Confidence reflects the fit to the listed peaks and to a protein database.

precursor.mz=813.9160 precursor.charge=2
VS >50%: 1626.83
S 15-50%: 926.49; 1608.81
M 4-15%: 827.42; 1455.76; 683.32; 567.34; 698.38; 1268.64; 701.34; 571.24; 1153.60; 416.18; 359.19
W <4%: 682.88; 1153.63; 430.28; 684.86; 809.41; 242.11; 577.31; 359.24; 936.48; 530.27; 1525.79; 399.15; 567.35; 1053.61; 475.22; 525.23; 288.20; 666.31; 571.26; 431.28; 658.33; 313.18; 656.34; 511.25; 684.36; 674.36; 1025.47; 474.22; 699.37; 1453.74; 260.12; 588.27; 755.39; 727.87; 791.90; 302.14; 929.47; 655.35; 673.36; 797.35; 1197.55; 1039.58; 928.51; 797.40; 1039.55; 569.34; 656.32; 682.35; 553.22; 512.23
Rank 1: TASVDNIVEMHAAIR
Reliability: very high
Close rivals: -
Modifications: none; Monoisotopic mass: 1625.8195 Da; Matched intensity: 66%; Bond coverage: 12 of 14; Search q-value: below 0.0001; Protein: Triosephosphate isomerase (tpiA, Q9A733); Residues: 181-195; Taxon: Caulobacter vibrioides; Order taken from the database: A13-R15
Peak assignments:
b3-H2O+	242.11
b3+	260.12
SVD internal	302.14
b4+	359.19
y3+	359.24
SVDN internal	416.18
y4+	430.28
b5+	474.22
y5+	567.34
b6-NH3+	571.24
y10++	577.31
b6+	588.27
a7+	673.36
y12++	684.36
y6+	698.38
b7+	701.34
y13++	727.87
y7-H2O+	809.41
y7+	827.42
y8+	926.49
b9+	929.47
y9+	1039.58
y10+	1153.60
b11+	1197.55
y11+	1268.64
y14+	1525.79
prec+	1626.83

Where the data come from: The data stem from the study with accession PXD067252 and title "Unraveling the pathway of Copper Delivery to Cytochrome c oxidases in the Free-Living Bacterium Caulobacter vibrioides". The analysed material came from Caulobacter vibrioides NA1000. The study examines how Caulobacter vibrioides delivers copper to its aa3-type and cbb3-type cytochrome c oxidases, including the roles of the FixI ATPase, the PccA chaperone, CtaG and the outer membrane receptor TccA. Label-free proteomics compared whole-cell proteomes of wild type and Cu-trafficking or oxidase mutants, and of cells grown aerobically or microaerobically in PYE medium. Conditions of this sample: strain: NA1000; material: whole cells. Proteins were digested with trypsin. Instrument | timsTOF Pro.